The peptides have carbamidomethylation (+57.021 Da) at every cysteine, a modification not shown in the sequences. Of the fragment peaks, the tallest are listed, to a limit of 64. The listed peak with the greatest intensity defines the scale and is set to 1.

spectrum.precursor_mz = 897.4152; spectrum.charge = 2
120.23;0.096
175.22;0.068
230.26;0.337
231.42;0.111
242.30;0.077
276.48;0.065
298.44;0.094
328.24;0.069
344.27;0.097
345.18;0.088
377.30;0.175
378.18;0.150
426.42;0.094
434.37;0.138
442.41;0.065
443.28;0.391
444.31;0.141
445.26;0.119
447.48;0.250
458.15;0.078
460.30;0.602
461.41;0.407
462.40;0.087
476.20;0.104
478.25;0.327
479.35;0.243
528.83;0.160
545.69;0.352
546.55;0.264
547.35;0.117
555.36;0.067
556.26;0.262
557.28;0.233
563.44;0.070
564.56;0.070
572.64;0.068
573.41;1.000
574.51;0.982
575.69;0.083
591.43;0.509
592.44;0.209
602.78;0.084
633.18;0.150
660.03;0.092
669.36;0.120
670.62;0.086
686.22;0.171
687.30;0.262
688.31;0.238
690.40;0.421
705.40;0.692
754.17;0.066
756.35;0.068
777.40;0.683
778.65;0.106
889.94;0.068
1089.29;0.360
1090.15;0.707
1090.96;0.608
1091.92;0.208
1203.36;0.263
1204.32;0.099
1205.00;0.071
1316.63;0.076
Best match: no confident match

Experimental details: This sample is of Mus musculus origin. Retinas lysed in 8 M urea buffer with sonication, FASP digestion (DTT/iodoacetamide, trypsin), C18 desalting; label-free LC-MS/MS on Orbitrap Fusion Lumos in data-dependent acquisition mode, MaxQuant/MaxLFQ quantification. Experimental condition: material: retina; genotype: RhoP23H/WT heterozygous; health: retinitis pigmentosa model (autosomal dominant). Protein cleavage by trypsin. Spectra from Orbitrap Fusion Lumos, fragmentation method HCD. Fragment m/z values are accurate only to about 0.5.